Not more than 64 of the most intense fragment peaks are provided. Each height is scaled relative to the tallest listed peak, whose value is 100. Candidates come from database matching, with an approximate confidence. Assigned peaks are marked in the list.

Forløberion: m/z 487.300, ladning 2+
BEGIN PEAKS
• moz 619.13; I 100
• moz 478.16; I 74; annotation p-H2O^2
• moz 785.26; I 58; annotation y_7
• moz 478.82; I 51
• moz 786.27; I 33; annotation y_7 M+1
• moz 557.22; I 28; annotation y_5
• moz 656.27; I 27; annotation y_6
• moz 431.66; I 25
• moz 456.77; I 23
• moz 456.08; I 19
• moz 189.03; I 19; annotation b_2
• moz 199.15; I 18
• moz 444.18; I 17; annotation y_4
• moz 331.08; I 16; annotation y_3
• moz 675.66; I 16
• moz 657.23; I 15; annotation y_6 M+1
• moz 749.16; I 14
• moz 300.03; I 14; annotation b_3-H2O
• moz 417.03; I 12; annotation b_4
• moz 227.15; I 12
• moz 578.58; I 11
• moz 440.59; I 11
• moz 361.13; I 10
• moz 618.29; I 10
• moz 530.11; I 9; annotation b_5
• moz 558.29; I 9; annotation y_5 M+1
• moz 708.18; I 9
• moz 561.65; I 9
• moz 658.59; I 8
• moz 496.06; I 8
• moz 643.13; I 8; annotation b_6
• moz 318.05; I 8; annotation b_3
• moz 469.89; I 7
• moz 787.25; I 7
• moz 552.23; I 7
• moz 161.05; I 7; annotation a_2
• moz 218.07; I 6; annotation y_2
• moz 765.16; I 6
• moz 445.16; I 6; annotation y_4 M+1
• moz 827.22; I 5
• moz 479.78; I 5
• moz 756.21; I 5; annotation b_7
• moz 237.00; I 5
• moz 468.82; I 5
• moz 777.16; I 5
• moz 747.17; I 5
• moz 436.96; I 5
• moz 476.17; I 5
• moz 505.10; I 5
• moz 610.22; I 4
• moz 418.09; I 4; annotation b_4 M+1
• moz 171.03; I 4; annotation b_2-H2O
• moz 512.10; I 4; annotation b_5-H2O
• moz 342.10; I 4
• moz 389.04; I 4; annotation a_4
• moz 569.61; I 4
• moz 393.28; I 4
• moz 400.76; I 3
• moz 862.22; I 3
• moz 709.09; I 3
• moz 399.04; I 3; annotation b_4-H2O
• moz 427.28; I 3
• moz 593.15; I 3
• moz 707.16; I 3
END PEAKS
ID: TSEVLILAK [75%] / TSEVLLLAK [20%]
The I/L forms fit the peaks equally well.

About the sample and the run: The protease here was trypsin. The fragmentation method was CID. Low-resolution MS/MS; allow 0.5 m/z on fragment masses.